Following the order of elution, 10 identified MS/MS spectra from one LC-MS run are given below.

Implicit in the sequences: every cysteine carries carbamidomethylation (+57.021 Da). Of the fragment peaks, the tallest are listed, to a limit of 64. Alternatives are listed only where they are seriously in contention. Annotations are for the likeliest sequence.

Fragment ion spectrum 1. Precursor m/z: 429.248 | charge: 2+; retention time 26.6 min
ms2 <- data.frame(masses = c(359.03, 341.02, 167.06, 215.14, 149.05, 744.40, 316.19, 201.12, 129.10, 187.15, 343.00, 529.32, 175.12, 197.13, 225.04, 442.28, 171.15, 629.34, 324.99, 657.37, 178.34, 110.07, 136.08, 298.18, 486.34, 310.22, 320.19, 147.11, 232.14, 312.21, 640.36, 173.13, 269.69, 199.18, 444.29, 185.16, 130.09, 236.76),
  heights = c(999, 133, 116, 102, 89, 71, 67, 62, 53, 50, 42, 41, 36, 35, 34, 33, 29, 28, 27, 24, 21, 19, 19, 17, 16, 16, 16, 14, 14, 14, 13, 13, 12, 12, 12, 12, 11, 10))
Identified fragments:
175.12 → y1
232.14 → y2
442.28 → y4
529.32 → y5
657.37 → y6
744.40 → y7
201.12 → b2
320.19 → y6-H2O++
173.13 → a2
Top hit: ISQSPIGR 90%
Intensity explained: 13%
Precursor neutral mass: 856.481 Da

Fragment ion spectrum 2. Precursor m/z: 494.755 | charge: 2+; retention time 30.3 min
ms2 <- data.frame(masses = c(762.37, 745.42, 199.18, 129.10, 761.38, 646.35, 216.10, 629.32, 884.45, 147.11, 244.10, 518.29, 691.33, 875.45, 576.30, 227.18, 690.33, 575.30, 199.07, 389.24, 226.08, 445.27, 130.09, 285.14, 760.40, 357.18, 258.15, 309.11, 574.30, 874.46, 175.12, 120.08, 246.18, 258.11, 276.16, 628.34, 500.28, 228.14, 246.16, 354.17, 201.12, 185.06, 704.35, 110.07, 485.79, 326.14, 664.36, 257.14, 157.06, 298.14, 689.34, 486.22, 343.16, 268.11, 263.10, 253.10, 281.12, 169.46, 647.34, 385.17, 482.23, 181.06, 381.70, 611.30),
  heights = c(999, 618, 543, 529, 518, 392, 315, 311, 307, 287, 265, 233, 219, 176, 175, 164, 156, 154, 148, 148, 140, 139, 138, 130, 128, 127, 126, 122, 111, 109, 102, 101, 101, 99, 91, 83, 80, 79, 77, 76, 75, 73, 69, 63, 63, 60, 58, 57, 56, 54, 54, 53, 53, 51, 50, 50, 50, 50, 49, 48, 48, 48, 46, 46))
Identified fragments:
147.11 → y1
276.16 → y2
389.24 → y3
518.29 → y4
646.35 → y5
745.42 → y6
874.46 → y7
244.10 → b2
343.16 → b3
129.10 → y1-H2O
130.09 → y1-NH3
258.15 → y2-H2O
500.28 → y4-H2O
628.34 → y5-H2O
629.32 → y5-NH3
226.08 → b2-H2O
326.14 → b3-NH3
216.10 → a2
357.18 → int EVQ
486.22 → int EVQE
Top hit: NEVQELEK 99%
Intensity explained: 41%
Precursor neutral mass: 987.495 Da

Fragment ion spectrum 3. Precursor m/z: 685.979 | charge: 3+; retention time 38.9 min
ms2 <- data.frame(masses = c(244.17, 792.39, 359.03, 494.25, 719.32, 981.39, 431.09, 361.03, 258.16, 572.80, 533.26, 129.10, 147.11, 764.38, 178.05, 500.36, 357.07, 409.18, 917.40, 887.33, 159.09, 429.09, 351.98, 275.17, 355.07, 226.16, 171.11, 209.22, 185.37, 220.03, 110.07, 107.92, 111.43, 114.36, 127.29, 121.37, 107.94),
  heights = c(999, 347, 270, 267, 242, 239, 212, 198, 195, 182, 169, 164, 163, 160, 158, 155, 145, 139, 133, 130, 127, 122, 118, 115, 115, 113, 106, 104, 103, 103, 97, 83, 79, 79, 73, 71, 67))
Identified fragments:
147.11 → y1
244.17 → y2
533.26 → y5
719.32 → y7
981.39 → y9
494.25 → b4
792.39 → b7
129.10 → y1-H2O
226.16 → y2-H2O
258.16 → a2
764.38 → a7
171.11 → int VA
110.07 → imm H
159.09 → imm W
Top hit: WVAHPSNPSVDM[+15.9949]GESSDPK 90%
Intensity explained: 53%
Precursor neutral mass: 2054.915 Da

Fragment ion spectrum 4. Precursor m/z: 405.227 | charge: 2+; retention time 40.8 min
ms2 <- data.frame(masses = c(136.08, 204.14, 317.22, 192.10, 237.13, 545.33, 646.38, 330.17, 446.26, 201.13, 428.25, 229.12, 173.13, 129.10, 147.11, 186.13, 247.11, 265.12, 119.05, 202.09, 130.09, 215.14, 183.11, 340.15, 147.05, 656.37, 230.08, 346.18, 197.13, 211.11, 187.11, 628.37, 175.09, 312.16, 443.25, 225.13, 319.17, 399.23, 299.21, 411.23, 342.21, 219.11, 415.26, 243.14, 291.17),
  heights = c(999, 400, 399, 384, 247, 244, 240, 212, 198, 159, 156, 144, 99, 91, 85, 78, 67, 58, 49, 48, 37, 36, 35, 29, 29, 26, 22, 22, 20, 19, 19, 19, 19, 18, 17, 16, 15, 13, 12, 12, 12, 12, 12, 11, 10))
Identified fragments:
147.11 → y1
204.14 → y2
317.22 → y3
446.26 → y4
545.33 → y5
646.38 → y6
265.12 → b2
129.10 → y1-H2O
130.09 → y1-NH3
186.13 → y2-H2O
187.11 → y2-NH3
299.21 → y3-H2O
428.25 → y4-H2O
628.37 → y6-H2O
247.11 → b2-H2O
346.18 → b3-H2O
237.13 → a2
173.13 → int TV-CO
183.11 → int TV-H2O
201.13 → int TV
211.11 → int VE-H2O
215.14 → int EI-CO
225.13 → int EI-H2O
229.12 → int VE
243.14 → int EI
312.16 → int TVE-H2O
330.17 → int TVE
342.21 → int VEI
399.23 → int VEIG
443.25 → int TVEI
136.08 → imm Y
Top hit: YTVEIGK 99%
Intensity explained: 86%
Precursor neutral mass: 808.439 Da

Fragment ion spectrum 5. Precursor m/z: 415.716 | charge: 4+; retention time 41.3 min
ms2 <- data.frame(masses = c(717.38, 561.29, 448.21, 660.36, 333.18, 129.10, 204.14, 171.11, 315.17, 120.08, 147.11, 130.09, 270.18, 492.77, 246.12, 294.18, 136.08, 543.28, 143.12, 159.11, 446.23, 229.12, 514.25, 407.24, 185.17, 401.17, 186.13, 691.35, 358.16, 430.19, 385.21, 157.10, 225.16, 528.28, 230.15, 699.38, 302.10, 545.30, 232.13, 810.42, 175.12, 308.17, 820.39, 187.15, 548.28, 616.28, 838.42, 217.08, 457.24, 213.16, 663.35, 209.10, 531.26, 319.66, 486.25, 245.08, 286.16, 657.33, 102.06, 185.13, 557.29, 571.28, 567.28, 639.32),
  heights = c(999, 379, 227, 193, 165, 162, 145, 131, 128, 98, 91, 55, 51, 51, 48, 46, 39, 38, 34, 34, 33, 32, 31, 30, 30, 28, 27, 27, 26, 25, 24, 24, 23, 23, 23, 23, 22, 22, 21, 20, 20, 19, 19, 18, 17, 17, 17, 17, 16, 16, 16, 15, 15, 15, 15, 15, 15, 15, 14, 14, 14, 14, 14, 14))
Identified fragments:
147.11 → y1
294.18 → y2
457.24 → y3
358.16 → y5++
492.77 → y7++
557.29 → y8++
230.15 → b2
446.23 → b4
129.10 → y1-H2O
130.09 → y1-NH3
548.28 → y8-H2O++
157.10 → b3-H2O++
102.06 → imm E
120.08 → imm F
136.08 → imm Y
Top hit: TKTDTELREEYFK 90%
Intensity explained: 18%
Precursor neutral mass: 1658.835 Da

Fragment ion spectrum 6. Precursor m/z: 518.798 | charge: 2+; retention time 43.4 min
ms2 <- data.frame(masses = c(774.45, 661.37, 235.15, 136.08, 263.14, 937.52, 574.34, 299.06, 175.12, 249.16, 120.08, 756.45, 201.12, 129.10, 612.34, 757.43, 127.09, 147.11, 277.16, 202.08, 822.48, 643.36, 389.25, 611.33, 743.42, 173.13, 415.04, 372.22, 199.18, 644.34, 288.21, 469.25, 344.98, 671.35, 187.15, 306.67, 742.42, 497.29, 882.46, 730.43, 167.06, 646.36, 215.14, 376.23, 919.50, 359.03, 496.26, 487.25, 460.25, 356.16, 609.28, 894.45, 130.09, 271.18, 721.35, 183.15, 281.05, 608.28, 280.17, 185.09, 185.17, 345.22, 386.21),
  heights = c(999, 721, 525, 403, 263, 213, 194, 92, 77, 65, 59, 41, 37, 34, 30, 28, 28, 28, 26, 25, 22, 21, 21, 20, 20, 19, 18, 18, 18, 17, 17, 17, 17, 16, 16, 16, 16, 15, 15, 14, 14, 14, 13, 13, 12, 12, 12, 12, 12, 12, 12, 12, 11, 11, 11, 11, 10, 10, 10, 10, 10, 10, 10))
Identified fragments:
175.12 → y1
288.21 → y2
389.25 → y3
574.34 → y5
661.37 → y6
774.45 → y7
937.52 → y8
263.14 → b2
376.23 → b3
271.18 → y2-NH3
372.22 → y3-NH3
643.36 → y6-H2O
644.34 → y6-NH3
756.45 → y7-H2O
757.43 → y7-NH3
460.25 → y8-H2O++
235.15 → a2
173.13 → int LS-CO
187.15 → int TI-CO
201.12 → int LS
215.14 → int TI
249.16 → int YL-CO
277.16 → int YL
136.08 → imm Y
Top hit: VYLSGQTIR 99%
Intensity explained: 84%
Precursor neutral mass: 1035.581 Da

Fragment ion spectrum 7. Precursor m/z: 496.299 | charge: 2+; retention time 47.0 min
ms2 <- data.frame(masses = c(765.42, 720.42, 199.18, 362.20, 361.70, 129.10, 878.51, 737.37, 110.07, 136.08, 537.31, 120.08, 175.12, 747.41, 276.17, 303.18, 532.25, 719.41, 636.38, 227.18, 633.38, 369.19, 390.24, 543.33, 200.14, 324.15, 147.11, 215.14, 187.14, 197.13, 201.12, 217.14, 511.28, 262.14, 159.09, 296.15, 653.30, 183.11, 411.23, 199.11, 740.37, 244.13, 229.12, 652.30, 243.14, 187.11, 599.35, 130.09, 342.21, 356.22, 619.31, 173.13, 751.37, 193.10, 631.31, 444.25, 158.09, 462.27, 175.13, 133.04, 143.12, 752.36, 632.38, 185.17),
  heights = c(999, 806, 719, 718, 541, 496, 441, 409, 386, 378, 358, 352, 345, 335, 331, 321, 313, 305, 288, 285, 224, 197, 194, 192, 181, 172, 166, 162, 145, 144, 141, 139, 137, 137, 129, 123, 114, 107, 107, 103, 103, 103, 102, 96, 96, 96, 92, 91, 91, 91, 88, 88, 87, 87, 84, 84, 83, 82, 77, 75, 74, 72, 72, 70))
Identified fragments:
147.11 → y1
262.14 → y2
390.24 → y3
537.31 → y4
636.38 → y5
765.42 → y6
878.51 → y7
227.18 → b2
356.22 → b3
129.10 → y1-H2O
130.09 → y1-NH3
244.13 → y2-H2O
747.41 → y6-H2O
199.18 → a2
342.21 → int LEV
120.08 → imm F
Top hit: ILEVFKDK 99%
Intensity explained: 36%
Precursor neutral mass: 990.583 Da

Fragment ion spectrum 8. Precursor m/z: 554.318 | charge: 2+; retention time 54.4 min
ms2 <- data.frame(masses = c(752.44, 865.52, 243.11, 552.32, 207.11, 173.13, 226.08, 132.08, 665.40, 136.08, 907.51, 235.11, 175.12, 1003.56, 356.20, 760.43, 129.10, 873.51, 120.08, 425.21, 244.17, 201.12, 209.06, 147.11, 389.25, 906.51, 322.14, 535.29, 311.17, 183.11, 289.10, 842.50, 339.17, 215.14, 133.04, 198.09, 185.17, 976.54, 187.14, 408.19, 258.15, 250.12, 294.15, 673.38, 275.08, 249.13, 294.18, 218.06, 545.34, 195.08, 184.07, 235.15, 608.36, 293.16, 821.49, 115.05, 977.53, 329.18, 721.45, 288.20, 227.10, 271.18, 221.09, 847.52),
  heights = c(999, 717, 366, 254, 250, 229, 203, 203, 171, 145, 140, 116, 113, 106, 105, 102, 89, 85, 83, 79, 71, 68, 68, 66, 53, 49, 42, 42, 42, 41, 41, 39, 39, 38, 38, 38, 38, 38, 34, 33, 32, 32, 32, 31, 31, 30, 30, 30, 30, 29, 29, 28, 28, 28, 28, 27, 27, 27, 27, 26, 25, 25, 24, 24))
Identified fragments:
175.12 → y1
288.20 → y2
389.25 → y3
552.32 → y4
665.40 → y5
752.44 → y6
865.52 → y7
243.11 → b2
356.20 → b3
271.18 → y2-NH3
535.29 → y4-NH3
226.08 → b2-NH3
339.17 → b3-NH3
173.13 → int IS-CO
183.11 → int IS-H2O
187.14 → int TI-CO
201.12 → int IS
215.14 → int TI
311.17 → int QIS-H2O
329.18 → int QIS
136.08 → imm Y
Top hit: NQISIYTIR 99%
Intensity explained: 61%
Precursor neutral mass: 1106.621 Da

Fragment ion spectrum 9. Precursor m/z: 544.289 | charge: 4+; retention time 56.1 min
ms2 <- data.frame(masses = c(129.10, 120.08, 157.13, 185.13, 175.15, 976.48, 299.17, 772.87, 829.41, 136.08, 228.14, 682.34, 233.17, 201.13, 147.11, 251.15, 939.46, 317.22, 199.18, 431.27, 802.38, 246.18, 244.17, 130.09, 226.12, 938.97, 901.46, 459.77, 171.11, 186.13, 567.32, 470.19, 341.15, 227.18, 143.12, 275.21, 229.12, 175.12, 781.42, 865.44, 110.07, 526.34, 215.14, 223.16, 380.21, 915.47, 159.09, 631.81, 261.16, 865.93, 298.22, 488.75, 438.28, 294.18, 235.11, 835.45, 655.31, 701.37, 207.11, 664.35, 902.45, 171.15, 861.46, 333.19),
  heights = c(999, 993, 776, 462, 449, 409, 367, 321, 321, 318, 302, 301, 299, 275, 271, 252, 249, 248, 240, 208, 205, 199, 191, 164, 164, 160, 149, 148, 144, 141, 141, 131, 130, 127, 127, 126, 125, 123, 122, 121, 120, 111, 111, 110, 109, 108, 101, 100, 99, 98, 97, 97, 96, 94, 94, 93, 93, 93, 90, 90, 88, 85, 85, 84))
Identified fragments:
147.11 → y1
275.21 → y2
438.28 → y3
567.32 → y4
682.34 → y5
829.41 → y6
976.48 → y7
488.75 → y7++
772.87 → y12++
865.44 → y14++
938.97 → y15++
185.13 → b2
298.22 → b3
129.10 → y1-H2O
130.09 → y1-NH3
664.35 → b12-H2O++
157.13 → a2
333.19 → int FGK
341.15 → int PQD
431.27 → int LIFG
470.19 → int PQDE
120.08 → imm F
136.08 → imm Y
Top hit: ALIFGKPQDEVFFDEYKK 99%
Intensity explained: 51%
Precursor neutral mass: 2173.127 Da

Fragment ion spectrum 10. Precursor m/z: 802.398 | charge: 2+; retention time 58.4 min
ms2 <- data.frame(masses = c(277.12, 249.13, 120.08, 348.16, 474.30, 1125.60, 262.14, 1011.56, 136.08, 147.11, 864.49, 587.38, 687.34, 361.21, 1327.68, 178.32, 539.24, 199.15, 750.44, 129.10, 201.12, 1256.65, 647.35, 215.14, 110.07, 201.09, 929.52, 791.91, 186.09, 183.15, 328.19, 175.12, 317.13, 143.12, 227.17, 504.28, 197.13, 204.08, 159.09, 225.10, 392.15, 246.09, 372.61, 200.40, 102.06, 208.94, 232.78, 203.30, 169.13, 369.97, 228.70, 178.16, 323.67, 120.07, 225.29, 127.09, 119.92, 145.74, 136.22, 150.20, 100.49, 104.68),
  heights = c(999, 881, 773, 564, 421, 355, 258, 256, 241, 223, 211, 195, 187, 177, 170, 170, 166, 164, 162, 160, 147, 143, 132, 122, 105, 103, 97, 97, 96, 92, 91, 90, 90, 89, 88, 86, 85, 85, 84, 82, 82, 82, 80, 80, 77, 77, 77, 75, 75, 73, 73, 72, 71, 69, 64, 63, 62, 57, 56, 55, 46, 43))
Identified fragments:
147.11 → y1
262.14 → y2
361.21 → y3
474.30 → y4
587.38 → y5
750.44 → y6
864.49 → y7
1011.56 → y8
1125.60 → y9
1256.65 → y10
1327.68 → y11
277.12 → b2
348.16 → b3
129.10 → y1-H2O
249.13 → a2
201.09 → int EA
246.09 → int MN
317.13 → int AMN
328.19 → int LVD
102.06 → imm E
120.08 → imm F
136.08 → imm Y
Top hit: FEAMNFNYILVDK 99%
Intensity explained: 65%
Precursor neutral mass: 1602.781 Da

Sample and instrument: The protein sample was treated with trypsin for digestion. Data were collected with HCD fragmentation on Orbitrap Fusion Lumos.